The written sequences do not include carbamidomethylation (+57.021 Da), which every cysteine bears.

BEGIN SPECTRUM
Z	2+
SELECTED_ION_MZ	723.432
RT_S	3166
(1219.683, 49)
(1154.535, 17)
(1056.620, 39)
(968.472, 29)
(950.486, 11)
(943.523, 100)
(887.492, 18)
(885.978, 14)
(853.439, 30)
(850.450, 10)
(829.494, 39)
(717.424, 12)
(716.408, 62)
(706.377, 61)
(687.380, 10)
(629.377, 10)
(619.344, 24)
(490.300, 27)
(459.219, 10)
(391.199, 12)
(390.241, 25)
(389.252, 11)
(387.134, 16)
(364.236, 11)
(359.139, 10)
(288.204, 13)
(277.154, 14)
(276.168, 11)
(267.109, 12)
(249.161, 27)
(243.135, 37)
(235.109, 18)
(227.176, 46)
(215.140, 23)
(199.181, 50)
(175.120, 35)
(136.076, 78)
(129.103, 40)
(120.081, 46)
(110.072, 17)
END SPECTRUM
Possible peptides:
* LIYLNLSNNLIR (confidence 99%)
Modified residues: none
Molecular formula: C66H112N18O18
Monoisotopic mass: 1444.8402 Da
Intensity explained: 44%
Bonds covered: 7 of 11
Protein: Transforming growth factor beta activator LRRC32 (LRRC32, Q14392)
Location: 267-278
Species: Homo sapiens
Neutral mass: 1444.849 Da
Ions assigned:
136.076  Y immonium
175.120  y1
199.181  a2
227.176  b2
249.161  int IY-CO
277.154  int IY
288.204  y2
390.241  b3
391.199  int YLN
629.377  y5
716.408  y6
829.494  y7
1056.620  y9
1219.683  y10

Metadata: The biological source of the sample is Homo sapiens. Enzymatic digestion was performed using trypsin. Peptide fragmentation: HCD.